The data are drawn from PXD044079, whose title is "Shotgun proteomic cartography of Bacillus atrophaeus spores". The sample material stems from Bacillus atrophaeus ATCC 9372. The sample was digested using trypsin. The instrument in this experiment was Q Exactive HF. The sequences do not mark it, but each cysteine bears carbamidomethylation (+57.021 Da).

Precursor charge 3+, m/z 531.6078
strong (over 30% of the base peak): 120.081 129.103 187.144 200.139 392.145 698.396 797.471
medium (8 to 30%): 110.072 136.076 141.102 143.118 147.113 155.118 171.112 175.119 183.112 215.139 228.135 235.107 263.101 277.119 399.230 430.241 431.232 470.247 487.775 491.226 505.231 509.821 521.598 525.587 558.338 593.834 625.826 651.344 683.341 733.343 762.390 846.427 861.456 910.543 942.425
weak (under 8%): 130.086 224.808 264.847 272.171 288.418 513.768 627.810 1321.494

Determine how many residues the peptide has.
A total of 14 residues.

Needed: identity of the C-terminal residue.
Arginine, i.e. R.

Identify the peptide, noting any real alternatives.
NIDFEIVGM[Oxidation]KGTPR (very high, 99%)

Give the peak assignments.
120.081: F immonium | 175.119: y1 | 200.139: a2 | 228.135: b2 | 272.171: y2 | 392.145: internal DFE | 399.230: y8-CH4SO++ | 430.241: y4 | 431.232: y8++ | 487.775: y9++ | 505.231: internal IDFE | 558.338: y5 | 593.834: y11-CH4SO++ | 625.826: y11++ | 651.344: y12-CH4SO++ | 683.341: y12++ | 698.396: y7-CH4SO | 762.390: y7 | 861.456: y8 | 910.543: y9-CH4SO

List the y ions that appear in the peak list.
y1, y2, y4, y5, y7, y8, y9, y11 and y12.